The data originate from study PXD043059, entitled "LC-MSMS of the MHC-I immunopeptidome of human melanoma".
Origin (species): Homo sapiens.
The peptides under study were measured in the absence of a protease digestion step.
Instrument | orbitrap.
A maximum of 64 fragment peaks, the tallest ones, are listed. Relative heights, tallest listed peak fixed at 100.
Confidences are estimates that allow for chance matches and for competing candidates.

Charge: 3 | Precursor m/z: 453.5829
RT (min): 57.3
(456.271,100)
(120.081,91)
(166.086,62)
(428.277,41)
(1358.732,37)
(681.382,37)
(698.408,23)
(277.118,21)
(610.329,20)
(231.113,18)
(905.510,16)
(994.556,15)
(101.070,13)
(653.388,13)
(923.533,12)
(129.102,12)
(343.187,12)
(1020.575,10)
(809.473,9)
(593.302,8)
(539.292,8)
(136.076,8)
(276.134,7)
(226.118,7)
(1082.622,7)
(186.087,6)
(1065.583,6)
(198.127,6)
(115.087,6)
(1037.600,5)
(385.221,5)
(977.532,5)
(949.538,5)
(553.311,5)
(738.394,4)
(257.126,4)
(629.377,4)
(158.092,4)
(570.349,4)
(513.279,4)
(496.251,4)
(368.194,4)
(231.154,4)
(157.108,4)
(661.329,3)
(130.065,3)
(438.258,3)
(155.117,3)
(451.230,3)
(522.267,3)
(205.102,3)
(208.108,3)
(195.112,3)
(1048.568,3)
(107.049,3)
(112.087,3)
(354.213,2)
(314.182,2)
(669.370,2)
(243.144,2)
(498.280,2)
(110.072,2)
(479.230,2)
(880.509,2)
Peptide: RWLPQKNAAQF (0.99)
Modifications: none; Mass error: +1.0 ppm; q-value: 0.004; Measured neutral mass: 1357.727 Da; Residues whose order the peaks leave open: R1-W2, P4-Q5, N7-A8
Assigned peaks:
101.070: immonium Q
112.087: immonium R-NH3
120.081: immonium F
158.092: int. NA-CO
166.086: y1
186.087: int. NA
226.118: int. PQ
243.144: int. KN
257.126: int. NAA
276.134: y2-H2O
277.118: y2-NH3
314.182: int. KNA
343.187: b2
354.213: int. PQK
385.221: int. KNAA
428.277: a3
438.258: b3-H2O
456.271: b3
539.292: int. PQKNA
593.302: y10-NH3++
610.329: int. PQKNAA
653.388: a5
661.329: y6-NH3
681.382: b5
809.473: b6
905.510: b7-H2O
977.532: b8-NH3
994.556: b8
1037.600: a9
1048.568: b9-NH3
1065.583: b9
1358.732: precursor